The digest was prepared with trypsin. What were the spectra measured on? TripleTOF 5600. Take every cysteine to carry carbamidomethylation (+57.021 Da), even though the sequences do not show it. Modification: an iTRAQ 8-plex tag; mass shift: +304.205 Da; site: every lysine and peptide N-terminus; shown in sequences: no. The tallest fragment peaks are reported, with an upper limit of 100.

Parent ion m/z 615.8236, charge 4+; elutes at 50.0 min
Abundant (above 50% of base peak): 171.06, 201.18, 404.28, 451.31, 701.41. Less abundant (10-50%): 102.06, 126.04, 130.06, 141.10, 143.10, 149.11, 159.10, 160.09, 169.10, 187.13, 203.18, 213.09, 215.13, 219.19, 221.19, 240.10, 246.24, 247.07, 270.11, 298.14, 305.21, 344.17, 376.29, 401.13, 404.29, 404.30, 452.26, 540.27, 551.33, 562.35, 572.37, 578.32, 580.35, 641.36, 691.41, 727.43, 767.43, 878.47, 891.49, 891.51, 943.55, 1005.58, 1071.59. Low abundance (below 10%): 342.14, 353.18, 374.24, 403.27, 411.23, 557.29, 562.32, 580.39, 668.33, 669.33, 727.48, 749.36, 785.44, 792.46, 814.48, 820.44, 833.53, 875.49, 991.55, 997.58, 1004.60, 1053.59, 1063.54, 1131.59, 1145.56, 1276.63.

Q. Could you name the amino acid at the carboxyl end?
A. Lysine, i.e. K.

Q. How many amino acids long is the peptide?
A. Its length is 16 residues.

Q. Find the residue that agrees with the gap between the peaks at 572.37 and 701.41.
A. The difference is 129.04, which corresponds to glutamate (E), residue mass 129.04.

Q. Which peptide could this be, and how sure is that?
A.
  VPAELEQIMDSDTFEK: very high, 99%

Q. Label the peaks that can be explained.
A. 298.14: int(PAE), 305.21: whole tag, 376.29: a1, 404.28: b1, 451.31: y1, 562.35: y2-H2O, 572.37: b3, 580.35: y2, 701.41: b4, 727.43: y3, 814.48: b5, 943.55: b6, 1053.59: b7-H2O, 1071.59: b7, 1145.56: y7, 1276.63: y8

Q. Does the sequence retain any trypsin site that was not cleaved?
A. None.

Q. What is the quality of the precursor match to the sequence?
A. The theoretical m/z is 615.8252, which gives an error of -2.5 ppm.

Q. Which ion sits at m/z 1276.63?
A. The signal at m/z 1276.63 is annotated y8: the last 8 residues (MDSDTFEK), charge 1+.